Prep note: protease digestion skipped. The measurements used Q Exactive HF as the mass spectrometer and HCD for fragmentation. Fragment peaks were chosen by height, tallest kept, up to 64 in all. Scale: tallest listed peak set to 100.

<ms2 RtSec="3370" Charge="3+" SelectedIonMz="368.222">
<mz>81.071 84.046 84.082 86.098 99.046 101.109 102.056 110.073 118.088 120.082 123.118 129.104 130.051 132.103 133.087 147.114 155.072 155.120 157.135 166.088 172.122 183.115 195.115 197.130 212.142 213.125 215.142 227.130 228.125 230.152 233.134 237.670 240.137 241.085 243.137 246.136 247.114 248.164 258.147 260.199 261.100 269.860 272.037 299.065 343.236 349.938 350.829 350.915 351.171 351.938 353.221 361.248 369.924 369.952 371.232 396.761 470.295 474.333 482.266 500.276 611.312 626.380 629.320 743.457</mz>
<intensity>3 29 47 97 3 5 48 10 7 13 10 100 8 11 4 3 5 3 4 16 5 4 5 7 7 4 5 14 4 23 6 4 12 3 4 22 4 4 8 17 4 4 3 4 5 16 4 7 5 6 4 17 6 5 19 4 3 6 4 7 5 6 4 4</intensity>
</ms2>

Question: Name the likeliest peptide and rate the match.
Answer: KEIEELTKI (very high, 99%)

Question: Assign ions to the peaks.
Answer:
132.103,y1
260.199,y2
361.248,y3
474.333,y4
237.670,y4²⁺
258.147,b2
371.232,b3
500.276,b4
629.320,b5
172.122,y3-H2O²⁺
240.137,b2-H2O
353.221,b3-H2O
482.266,b4-H2O
611.312,b5-H2O
101.109,a1
230.152,a2
343.236,a3
84.046,imm(E-H2O)
84.082,imm(K-NH3)
86.098,imm(L/I)
102.056,imm(E)

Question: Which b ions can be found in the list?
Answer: b2, b3, b4 and b5.

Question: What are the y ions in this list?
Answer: y1, y2, y3 and y4.